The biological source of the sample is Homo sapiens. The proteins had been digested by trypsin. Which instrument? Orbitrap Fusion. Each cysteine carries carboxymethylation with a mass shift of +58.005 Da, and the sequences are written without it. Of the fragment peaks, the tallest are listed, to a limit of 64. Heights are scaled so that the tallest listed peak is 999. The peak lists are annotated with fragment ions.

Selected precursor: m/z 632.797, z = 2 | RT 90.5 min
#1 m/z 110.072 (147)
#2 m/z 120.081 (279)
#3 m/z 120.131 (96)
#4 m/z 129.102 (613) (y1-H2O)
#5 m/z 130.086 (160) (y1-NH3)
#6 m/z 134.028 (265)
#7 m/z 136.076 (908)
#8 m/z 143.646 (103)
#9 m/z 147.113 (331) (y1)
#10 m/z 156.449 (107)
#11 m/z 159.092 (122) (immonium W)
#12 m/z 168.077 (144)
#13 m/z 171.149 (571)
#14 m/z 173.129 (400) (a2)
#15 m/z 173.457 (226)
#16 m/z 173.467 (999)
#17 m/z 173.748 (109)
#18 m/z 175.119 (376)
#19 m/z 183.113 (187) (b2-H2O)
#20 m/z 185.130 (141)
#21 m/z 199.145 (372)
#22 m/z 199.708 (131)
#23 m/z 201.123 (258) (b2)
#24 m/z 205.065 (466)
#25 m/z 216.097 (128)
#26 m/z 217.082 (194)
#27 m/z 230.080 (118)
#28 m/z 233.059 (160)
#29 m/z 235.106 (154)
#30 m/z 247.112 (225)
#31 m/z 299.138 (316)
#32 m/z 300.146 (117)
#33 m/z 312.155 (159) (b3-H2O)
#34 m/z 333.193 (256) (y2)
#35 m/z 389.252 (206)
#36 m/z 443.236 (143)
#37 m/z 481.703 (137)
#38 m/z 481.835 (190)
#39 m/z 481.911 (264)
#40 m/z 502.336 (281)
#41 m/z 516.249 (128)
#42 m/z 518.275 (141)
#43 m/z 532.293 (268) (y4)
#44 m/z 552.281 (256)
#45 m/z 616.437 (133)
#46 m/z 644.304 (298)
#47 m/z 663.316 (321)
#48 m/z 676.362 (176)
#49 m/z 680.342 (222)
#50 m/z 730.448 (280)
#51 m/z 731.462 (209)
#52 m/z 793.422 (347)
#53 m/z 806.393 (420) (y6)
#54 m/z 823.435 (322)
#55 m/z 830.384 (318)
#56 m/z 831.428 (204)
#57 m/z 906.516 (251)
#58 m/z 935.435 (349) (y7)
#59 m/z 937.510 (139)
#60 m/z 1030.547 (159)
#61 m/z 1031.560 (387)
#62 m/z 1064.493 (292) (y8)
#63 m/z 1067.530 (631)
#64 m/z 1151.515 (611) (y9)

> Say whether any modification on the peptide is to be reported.
No reportable modification.

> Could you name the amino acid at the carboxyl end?
It is lysine (K).

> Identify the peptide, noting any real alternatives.
ISEECIAQWK (almost certain)

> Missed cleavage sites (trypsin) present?
Missed cleavages: none.

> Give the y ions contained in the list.
y1, y2, y4, y6, y7, y8 and y9.